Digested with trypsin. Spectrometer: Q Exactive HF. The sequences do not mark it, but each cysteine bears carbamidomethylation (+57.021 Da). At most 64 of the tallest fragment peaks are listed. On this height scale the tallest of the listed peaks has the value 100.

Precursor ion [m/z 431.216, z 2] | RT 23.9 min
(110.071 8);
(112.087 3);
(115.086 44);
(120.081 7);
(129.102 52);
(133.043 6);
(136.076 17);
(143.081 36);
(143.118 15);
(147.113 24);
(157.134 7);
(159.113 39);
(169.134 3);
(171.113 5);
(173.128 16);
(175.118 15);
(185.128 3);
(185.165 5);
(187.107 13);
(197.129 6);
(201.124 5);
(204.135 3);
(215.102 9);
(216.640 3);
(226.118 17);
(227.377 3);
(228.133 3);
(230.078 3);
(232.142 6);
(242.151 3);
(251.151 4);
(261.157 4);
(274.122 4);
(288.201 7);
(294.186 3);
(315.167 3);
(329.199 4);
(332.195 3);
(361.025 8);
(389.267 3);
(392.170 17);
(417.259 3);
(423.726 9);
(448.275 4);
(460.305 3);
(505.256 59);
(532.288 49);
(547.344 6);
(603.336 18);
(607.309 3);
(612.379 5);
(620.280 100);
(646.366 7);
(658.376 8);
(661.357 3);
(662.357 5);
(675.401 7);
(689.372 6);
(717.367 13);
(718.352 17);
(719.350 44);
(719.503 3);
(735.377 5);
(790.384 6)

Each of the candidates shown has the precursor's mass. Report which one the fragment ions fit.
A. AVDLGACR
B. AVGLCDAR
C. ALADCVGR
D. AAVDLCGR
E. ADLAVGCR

AAVDLCGR, choice D. Matches among the b and y ions: 3 for A, 4 for B, 4 for C, 9 for D and 3 for E.

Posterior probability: 99%
Annotation: imm. R-NH3 (112.087), a2 (115.086), imm. C(cam) (133.043), b2 (143.081), AV-CO internal (143.118), AV internal (171.113), y1 (175.118), VD-CO internal (187.107), VD internal (215.102), y2 (232.142), b3 (242.151), LC internal (274.122), y3 (392.170), y4 (505.256), y5 (620.280), y6 (719.350), y7 (790.384)